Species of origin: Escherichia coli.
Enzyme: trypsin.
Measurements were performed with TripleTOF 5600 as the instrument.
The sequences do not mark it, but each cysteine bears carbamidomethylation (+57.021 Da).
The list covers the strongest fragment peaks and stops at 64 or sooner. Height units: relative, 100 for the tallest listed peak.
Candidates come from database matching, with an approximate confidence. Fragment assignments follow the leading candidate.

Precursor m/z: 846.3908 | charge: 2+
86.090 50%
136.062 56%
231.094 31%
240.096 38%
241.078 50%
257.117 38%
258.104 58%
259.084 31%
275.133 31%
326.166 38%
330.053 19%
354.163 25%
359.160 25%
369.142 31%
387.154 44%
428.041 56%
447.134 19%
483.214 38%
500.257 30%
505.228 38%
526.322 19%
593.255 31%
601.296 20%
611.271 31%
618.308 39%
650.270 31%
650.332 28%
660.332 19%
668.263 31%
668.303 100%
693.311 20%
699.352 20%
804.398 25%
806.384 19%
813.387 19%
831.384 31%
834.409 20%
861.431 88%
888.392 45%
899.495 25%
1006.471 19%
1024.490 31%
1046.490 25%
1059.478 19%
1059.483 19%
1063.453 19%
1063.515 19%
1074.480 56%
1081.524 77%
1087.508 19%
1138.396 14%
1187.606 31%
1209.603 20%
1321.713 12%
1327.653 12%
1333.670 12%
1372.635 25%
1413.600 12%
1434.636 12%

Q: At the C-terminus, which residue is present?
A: Glutamine (Q).

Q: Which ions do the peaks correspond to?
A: y(2) +QQ = 275.133, y(4) +TE = 505.228, y(5) +L = 618.308, y(6) +W = 804.398, y(7) +G = 861.431, y(8) +Y = 1024.490, b(3) +[Gln->pyro-Glu]-QLE = 354.163, b(4) +E = 483.214, b(5) +Q = 611.271, b(6) +G = 668.303, b(8) +YG = 888.392, b(9) +W = 1074.480, y(2)-NH3 = 258.104, y(3)-NH3 = 387.154, y(5)-NH3 = 601.296, y(8)-H2O = 1006.471, b(5)-H2O = 593.255, b(6)-H2O = 650.270, a(3) = 326.166, int. TEQ = 359.160

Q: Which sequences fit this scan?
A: [Gln->pyro-Glu]-QLEEQGYGWLTEQQ (confidence 99%)

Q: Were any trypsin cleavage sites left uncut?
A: None were missed.